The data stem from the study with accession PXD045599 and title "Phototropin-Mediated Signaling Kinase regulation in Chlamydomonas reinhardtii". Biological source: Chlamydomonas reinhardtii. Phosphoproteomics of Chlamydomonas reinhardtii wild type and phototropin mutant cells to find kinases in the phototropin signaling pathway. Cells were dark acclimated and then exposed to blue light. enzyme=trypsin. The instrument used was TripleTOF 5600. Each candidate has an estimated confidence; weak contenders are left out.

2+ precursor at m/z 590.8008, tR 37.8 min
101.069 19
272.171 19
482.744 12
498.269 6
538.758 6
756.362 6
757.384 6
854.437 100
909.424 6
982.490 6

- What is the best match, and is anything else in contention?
  TPQPGTTPEPR, 99%

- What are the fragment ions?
  272.17 y2
482.74 y9-H2O++
498.27 y4
757.38 y7
854.44 y8
909.42 b9
982.49 y9

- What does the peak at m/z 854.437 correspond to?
  m/z 854.437, ion y8, the last 8 residues (PGTTPEPR), charge 1+.

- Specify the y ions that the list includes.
  y2, y4, y7, y8 and y9.

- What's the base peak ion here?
  m/z 854.437: y8, the last 8 residues (PGTTPEPR), charge 1+.